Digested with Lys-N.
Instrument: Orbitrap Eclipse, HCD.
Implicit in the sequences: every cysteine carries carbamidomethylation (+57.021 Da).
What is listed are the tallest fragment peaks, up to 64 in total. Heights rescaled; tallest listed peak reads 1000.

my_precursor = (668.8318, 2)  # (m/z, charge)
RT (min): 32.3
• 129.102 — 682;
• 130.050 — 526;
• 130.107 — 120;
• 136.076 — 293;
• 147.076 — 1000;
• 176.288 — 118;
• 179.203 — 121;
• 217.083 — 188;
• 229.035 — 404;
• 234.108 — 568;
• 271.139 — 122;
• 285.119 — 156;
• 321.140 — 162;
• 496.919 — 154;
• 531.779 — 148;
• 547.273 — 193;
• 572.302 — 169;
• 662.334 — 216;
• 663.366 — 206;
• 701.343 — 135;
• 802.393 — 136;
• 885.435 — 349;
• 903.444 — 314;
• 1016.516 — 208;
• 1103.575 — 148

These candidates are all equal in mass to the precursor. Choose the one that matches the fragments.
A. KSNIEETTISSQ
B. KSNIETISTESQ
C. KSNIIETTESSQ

Chosen: A (KSNIEETTISSQ).

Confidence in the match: 0.99
Fragment matches:
m/z 147.076: y_1 +Q
m/z 234.108: y_2 +S
m/z 321.140: y_3 +S
m/z 572.302: b_5
m/z 701.343: b_6 +E
m/z 802.393: b_7 +T
m/z 903.444: b_8 +T
m/z 1016.516: b_9 +I
m/z 130.050: y_1-17
m/z 217.083: y_2-17
m/z 885.435: b_8-18